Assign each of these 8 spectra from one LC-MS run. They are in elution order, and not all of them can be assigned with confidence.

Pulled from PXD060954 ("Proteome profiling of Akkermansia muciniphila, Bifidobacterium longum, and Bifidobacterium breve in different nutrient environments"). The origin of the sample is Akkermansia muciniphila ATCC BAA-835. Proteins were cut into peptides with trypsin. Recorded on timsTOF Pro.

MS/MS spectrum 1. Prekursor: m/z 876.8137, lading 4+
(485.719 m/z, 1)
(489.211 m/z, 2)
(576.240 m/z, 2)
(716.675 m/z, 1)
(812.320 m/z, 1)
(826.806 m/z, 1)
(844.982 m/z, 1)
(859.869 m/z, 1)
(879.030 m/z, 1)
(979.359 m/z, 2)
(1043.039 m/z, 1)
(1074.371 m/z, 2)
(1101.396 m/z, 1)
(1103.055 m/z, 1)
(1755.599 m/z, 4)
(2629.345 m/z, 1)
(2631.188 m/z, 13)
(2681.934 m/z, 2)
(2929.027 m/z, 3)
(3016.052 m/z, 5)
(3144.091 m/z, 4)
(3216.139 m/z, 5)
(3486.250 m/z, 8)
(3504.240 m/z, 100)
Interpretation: AMSAQSSC[Carbamidomethyl]SC[Carbamidomethyl]GGQC[Carbamidomethyl]DKENC[Carbamidomethyl]DC[Carbamidomethyl]DGKC[Carbamidomethyl]DHDHK
Confidence: low, 60%
Peak assignments: b(5)+ = 489.211 | b(6)+ = 576.240 | b(28)+++ = 1074.371 | y(28)+++ = 1101.396 | y(22)+ = 2681.934 | y(24)+ = 2929.027 | y(25)+ = 3016.052 | y(26)+ = 3144.091 | p+ = 3504.240

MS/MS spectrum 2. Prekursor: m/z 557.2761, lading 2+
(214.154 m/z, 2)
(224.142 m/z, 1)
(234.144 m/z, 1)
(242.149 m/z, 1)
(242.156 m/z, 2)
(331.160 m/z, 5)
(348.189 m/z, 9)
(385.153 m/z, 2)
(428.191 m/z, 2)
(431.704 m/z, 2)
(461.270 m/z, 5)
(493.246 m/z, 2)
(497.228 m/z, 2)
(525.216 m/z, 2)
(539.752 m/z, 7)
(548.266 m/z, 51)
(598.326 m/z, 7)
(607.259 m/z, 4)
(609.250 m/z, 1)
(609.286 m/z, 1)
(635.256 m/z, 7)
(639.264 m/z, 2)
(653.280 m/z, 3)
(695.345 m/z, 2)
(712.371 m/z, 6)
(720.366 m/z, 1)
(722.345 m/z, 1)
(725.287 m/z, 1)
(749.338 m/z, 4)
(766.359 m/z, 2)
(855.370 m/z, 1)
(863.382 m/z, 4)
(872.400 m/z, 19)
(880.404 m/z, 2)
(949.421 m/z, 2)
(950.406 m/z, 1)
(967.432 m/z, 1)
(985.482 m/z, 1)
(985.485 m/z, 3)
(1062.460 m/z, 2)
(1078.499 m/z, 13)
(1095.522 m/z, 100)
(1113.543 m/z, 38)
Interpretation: NC[Carbamidomethyl]HINIGTGK
Confidence: high, 90%
Modified residues: carbamidomethylation on C2; Bonds covered: 3 of 9
Peak assignments: a(4)+ = 497.228 | b(4)+ = 525.216 | p-H2O++ = 548.266 | b(5)+ = 639.264 | b(9)-H2O+ = 949.421 | b(9)-NH3+ = 950.406 | b(9)+ = 967.432 | p+ = 1113.543

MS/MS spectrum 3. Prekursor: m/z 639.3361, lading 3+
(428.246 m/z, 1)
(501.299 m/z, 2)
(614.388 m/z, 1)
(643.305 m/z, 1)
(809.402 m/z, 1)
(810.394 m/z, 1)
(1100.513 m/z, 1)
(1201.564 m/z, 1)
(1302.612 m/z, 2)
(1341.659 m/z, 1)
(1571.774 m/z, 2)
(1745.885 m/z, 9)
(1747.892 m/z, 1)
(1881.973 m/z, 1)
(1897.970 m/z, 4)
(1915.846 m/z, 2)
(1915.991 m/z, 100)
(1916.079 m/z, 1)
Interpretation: GLKEQDKGDETTLGVTPK
Confidence: high, 90%
Modified residues: none; Bonds covered: 8 of 17
Peak assignments: b(4)+ = 428.246 | y(5)+ = 501.299 | y(6)+ = 614.388 | b(12)-NH3++ = 643.305 | y(15)++ = 809.402 | b(10)+ = 1100.513 | b(11)+ = 1201.564 | b(12)+ = 1302.612 | b(15)+ = 1571.774 | y(16)+ = 1745.885 | p+ = 1915.991

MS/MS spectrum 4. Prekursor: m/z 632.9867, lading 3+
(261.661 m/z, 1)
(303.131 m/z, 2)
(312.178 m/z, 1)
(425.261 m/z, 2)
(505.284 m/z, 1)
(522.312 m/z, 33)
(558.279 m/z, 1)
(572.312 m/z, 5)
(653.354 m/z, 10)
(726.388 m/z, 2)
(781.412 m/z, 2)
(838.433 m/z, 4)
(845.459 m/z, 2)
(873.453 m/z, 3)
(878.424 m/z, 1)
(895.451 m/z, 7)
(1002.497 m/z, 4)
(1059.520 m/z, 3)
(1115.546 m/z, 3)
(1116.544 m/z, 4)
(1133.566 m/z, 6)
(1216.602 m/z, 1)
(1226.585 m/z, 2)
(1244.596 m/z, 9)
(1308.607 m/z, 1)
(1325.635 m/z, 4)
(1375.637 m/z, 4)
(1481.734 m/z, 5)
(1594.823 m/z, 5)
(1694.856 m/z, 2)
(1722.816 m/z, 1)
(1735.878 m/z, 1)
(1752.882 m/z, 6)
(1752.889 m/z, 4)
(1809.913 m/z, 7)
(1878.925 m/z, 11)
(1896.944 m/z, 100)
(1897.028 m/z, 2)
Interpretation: SGGTIRPGFEGGQMPLHR
Confidence: very high, 99%
Modified residues: none; Bonds covered: 15 of 17
Peak assignments: y(4)++ = 261.661 | b(4)+ = 303.131 | y(2)+ = 312.178 | y(3)+ = 425.261 | y(4)-NH3+ = 505.284 | y(4)+ = 522.312 | b(6)+ = 572.312 | y(5)+ = 653.354 | b(8)+ = 726.388 | y(6)+ = 781.412 | y(7)+ = 838.433 | a(9)+ = 845.459 | b(9)+ = 873.453 | y(8)-NH3+ = 878.424 | y(8)+ = 895.451 | b(10)+ = 1002.497 | b(11)+ = 1059.520 | b(12)+ = 1116.544 | a(13)+ = 1216.602 | b(13)-H2O+ = 1226.585 | b(13)+ = 1244.596 | y(12)-NH3+ = 1308.607 | y(12)+ = 1325.635 | b(14)+ = 1375.637 | y(13)+ = 1481.734 | y(14)+ = 1594.823 | b(17)+ = 1722.816 | y(16)-NH3+ = 1735.878 | y(16)+ = 1752.889 | y(17)+ = 1809.913 | p+ = 1896.944

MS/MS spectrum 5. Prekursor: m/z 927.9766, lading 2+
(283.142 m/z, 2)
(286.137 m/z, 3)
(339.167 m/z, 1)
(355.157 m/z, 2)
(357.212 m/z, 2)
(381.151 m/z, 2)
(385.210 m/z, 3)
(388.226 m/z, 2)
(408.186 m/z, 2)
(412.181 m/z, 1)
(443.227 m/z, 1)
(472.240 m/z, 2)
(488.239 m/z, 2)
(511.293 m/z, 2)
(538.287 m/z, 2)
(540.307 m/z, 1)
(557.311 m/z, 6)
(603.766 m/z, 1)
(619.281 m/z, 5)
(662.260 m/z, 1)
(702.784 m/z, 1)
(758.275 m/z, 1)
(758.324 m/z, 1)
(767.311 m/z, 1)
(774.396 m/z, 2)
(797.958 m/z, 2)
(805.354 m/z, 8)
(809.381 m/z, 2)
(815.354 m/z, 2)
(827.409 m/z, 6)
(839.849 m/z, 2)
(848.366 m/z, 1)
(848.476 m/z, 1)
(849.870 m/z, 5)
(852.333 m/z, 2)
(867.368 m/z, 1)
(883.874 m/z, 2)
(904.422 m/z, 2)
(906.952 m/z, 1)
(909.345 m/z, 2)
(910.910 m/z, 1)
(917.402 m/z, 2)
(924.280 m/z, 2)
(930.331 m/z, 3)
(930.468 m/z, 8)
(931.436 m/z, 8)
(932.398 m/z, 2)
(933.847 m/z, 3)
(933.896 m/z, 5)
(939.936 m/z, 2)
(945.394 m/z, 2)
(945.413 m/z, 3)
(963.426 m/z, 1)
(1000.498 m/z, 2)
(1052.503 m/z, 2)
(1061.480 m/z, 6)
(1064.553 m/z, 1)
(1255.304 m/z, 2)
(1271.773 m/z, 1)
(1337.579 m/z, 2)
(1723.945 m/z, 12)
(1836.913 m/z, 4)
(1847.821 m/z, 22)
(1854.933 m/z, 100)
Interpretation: EANKLPIFDPNNNGGVR
Confidence: low, 60%
Peak assignments: y(4)+ = 388.226 | b(4)+ = 443.227 | y(8)+ = 827.409

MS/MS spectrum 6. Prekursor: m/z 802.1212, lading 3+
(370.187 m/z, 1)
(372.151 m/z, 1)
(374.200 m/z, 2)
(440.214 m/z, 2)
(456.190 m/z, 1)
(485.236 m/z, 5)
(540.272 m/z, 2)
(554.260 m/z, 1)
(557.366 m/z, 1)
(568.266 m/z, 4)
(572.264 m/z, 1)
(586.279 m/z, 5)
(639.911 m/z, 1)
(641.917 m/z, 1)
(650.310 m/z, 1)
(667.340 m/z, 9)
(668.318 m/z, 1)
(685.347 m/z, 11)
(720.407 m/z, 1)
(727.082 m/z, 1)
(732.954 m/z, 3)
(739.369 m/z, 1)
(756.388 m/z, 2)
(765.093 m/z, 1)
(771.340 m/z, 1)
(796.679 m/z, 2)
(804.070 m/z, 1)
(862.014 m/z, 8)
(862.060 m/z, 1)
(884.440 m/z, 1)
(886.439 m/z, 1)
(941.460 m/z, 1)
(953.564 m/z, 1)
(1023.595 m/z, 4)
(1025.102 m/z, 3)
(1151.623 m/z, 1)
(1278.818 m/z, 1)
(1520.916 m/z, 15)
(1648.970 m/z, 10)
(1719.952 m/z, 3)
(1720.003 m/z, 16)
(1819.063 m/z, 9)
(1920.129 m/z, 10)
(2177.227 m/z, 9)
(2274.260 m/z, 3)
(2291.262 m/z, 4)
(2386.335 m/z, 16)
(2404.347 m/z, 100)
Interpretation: INEQTVAQGGQPAAAKPVLLGITK
Confidence: high, 90%
Modified residues: none; Bonds covered: 9 of 23
Peak assignments: int. NEQ = 372.151 | b(4)+ = 485.236 | b(5)-H2O+ = 568.266 | b(5)+ = 586.279 | y(13)++ = 639.911 | b(6)-H2O+ = 667.340 | b(6)-NH3+ = 668.318 | b(6)+ = 685.347 | b(7)-NH3+ = 739.369 | b(7)+ = 756.388 | b(8)+ = 884.440 | b(9)+ = 941.460 | y(13)+ = 1278.818 | y(16)+ = 1520.916 | y(17)+ = 1648.970 | y(18)+ = 1720.003 | y(19)+ = 1819.063 | y(20)+ = 1920.129 | y(22)+ = 2177.227 | y(23)-NH3+ = 2274.260 | y(23)+ = 2291.262 | p+ = 2404.347

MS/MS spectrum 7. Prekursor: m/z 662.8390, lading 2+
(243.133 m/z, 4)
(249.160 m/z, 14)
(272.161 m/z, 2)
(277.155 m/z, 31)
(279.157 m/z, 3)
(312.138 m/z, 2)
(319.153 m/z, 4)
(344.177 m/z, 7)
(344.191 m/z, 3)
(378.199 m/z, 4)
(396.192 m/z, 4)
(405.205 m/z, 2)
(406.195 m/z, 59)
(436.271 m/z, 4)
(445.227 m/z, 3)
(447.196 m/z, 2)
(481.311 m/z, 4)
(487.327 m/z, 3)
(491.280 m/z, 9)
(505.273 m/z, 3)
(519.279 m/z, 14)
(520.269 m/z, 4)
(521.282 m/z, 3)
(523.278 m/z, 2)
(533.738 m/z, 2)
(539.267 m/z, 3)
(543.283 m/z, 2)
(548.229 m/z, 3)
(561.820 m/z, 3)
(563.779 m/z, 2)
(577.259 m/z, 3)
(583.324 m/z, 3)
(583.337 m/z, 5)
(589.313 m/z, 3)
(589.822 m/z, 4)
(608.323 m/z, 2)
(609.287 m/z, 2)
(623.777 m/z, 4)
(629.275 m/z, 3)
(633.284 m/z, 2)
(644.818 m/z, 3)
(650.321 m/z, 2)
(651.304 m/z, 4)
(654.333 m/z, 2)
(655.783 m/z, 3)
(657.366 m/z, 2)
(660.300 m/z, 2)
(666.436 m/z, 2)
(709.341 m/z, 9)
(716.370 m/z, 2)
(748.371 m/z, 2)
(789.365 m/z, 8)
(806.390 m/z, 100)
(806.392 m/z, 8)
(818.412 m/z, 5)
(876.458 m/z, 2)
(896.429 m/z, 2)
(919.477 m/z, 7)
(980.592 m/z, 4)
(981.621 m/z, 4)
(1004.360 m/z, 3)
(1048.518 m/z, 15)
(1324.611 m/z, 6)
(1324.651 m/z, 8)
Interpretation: YLEIPGSGFWR
Confidence: high, 90%
Modified residues: none; Bonds covered: 4 of 10
Peak assignments: int. LE = 243.133 | a(2)+ = 249.160 | b(2)+ = 277.155 | a(3)+ = 378.199 | b(3)+ = 406.195 | b(4)+ = 519.279 | y(6)+ = 709.341 | y(7)-NH3+ = 789.365 | y(7)+ = 806.392 | y(8)+ = 919.477 | y(9)+ = 1048.518

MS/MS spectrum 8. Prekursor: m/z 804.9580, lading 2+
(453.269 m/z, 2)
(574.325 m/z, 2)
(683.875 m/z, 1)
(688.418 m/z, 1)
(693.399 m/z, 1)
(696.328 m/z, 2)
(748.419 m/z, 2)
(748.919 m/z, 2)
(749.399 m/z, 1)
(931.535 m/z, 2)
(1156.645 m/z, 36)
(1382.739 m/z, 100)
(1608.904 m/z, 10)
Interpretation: IIPEPQMLINVVSR
Confidence: high, 90%
Modified residues: none; Bonds covered: 5 of 13
Peak assignments: b(4)+ = 453.269 | y(5)+ = 574.325 | y(13)++ = 748.419 | y(13)++ isotope = 748.919 | y(8)+ = 931.535 | y(10)+ = 1156.645 | y(12)+ = 1382.739 | p+ = 1608.904